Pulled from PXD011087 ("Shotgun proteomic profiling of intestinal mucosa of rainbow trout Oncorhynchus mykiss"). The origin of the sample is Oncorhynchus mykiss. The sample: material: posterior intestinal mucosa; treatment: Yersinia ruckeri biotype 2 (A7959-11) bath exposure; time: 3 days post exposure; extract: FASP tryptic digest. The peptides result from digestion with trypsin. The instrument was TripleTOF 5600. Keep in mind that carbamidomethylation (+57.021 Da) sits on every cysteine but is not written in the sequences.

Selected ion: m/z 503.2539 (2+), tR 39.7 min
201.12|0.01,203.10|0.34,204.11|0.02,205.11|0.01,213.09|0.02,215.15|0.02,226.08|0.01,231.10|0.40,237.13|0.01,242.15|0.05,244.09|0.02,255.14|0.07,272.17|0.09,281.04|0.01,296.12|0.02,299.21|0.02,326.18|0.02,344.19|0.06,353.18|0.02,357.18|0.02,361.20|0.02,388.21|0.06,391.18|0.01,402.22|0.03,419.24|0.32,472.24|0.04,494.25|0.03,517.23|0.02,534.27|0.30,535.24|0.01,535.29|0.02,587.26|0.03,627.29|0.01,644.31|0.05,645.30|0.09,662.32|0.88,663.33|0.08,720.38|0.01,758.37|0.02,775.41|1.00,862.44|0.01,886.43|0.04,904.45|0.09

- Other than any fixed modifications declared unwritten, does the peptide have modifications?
  No, none.

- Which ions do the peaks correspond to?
  - y2, 272.17
- y3, 419.24
- y4, 534.27
- y5, 662.32
- y6, 775.41
- y6(2+), 388.21
- y7, 904.45
- b2, 231.10
- b3, 344.19
- b4, 472.24
- b5, 587.26
- y3-17, 402.22
- y4-17, 517.23
- y5-18, 644.31
- y5-17, 645.30
- y7-18, 886.43
- b2-18, 213.09
- a2, 203.10
- parent-18(2+), 494.25
- internal-QD, 244.09

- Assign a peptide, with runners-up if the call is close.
  1) TEIQDFPR (99%)

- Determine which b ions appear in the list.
  b2, b3, b4 and b5.

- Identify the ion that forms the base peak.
  The signal at m/z 775.41 is annotated y6: the last 6 residues (IQDFPR), charge 1+.

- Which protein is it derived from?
  Beta-hexosaminidase (GSONMT00072811001, A0A060VX36), residues 177 to 184 (other genes whose proteins hold it: 5).